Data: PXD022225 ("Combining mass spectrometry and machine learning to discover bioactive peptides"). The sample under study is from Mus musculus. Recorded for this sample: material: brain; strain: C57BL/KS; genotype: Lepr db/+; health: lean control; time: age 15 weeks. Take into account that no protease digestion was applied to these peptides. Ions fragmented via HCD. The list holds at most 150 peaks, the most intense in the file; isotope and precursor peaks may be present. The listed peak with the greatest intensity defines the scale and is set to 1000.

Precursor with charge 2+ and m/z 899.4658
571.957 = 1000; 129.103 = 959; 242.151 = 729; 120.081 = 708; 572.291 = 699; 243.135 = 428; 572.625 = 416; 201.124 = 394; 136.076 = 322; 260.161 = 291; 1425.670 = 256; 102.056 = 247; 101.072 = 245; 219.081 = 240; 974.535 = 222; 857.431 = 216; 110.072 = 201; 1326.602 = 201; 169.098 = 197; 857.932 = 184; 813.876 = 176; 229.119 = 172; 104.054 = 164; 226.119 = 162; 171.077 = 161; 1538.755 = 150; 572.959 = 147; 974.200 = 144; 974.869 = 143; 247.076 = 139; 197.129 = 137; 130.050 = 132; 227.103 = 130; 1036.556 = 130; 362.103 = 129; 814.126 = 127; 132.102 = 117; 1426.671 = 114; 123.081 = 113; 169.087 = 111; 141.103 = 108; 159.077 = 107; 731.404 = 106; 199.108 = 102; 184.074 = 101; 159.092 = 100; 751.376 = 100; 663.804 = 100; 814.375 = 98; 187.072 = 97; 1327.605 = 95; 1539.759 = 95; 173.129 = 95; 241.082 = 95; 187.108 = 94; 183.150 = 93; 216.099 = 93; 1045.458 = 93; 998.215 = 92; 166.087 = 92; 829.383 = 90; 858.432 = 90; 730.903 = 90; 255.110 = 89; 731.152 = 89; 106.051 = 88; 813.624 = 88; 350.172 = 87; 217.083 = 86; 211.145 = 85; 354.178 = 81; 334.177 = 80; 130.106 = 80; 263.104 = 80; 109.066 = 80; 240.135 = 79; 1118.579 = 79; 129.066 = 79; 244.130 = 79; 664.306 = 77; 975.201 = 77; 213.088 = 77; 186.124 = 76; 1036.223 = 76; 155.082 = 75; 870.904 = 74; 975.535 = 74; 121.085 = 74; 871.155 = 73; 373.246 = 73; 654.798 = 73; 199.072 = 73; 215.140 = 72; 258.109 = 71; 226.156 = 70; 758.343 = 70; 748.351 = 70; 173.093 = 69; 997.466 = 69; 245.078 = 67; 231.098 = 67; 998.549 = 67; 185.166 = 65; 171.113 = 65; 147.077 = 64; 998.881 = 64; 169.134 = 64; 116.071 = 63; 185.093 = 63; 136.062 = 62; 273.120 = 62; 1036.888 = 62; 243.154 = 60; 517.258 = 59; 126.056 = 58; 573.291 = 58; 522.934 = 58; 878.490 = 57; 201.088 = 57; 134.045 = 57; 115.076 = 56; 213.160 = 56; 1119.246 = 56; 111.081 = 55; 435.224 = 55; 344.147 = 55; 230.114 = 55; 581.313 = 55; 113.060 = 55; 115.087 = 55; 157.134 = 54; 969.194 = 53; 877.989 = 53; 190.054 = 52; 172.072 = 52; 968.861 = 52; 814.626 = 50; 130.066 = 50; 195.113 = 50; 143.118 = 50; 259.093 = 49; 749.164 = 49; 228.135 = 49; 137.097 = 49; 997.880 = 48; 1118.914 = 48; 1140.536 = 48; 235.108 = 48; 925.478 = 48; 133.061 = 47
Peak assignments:
132.102 y1+ +L
260.161 y2+ +Q
373.246 y3+ +I
172.072 b2+ +NG
273.120 b3+ +T
751.376 b7+
1140.536 b10+ +PEY
1326.602 b12+ +GE
663.804 b12++
1425.670 b13+ +V
1538.755 b14+ +I
242.151 y2-H2O+
243.135 y2-NH3+
255.110 b3-H2O+
354.178 b4-H2O+
654.798 b12-H2O++
101.072 imm(Q)
102.056 imm(E)
110.072 imm(H)
136.076 imm(Y)
243.154 y2-H2O+ isotope
664.306 b12++ isotope
1327.605 b12+ isotope
1426.671 b13+ isotope
1539.759 b14+ isotope
What it could be:
- NGTVIEHPEYGEVIQL, probable
Modified residues: none
Elemental formula: C80H124N20O27
Intensity explained: 23%
Bond coverage: 8 of 15
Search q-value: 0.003
Order taken from the database: N1-G2, V4-H7, P8-Y10, G11-E12